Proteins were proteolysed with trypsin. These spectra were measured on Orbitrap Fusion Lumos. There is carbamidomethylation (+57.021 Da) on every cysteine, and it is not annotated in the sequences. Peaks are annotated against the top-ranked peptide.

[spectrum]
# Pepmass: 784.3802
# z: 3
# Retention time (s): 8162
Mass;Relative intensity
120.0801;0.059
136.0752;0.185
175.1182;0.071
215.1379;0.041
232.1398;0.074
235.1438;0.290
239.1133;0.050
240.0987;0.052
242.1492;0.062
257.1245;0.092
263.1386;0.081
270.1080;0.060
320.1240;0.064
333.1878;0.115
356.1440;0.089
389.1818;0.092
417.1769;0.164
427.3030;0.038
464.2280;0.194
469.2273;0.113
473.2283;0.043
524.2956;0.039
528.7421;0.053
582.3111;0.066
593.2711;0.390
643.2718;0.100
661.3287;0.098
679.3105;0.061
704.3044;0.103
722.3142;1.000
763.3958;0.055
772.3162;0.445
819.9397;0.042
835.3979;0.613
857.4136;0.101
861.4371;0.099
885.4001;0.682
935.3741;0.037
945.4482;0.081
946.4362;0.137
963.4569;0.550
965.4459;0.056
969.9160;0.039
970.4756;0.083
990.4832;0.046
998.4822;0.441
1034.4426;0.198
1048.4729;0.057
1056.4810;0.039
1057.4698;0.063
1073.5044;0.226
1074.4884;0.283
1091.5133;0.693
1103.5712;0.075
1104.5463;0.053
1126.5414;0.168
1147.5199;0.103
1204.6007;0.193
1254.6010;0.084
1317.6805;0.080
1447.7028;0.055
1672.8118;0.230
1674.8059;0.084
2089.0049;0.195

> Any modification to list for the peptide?
Yes. To be listed: deamidation on N4.

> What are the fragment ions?
175.1182 [y1]; 232.1398 [y2]; 333.1878 [y3]; 464.2280 [y4]; 593.2711 [y5]; 722.3142 [y6]; 835.3979 [y7]; 963.4569 [y8]; 1091.5133 [y9]; 1204.6007 [y10]; 1317.6805 [y11]; 1672.8118 [y14]; 2089.0049 [y18]; 1126.5414 [y19 2+]; 263.1386 [b2]; 679.3105 [b6]; 1034.4426 [b9]; 1147.5199 [b10]; 704.3044 [y6-H2O]; 945.4482 [y8-H2O]; 946.4362 [y8-NH3]; 473.2283 [y8-H2O 2+]; 1073.5044 [y9-H2O]; 1074.4884 [y9-NH3]; 235.1438 [a2]; 242.1492 [internal IQ]; 257.1245 [internal QQ]; 270.1080 [internal PN[Deamidated]G]; 320.1240 [internal N[Deamidated]GF]; 356.1440 [internal PEE]; 417.1769 [internal PN[Deamidated]GF]; 469.2273 [internal PEEL]; 582.3111 [internal PEELI]; 643.2718 [internal PN[Deamidated]GFPE]; 120.0801 [imm. F]; 136.0752 [imm. Y]

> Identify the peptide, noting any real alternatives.
VYPN[Deamidated]GFPEELIQQIEEMTGR
Confidence: highly likely
Other contenders: none in contention

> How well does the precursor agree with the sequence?
The calculated value is m/z 784.3790, and the resulting error is +1.6 ppm.

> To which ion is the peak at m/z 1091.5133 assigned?
That's y9 at m/z 1091.5133, in other words the last 9 residues (QQIEEMTGR), charge 1+.

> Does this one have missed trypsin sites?
Missed sites: 0.

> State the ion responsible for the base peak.
Ion y6 is the peak at m/z 722.3142: the last 6 residues (EEMTGR), charge 1+.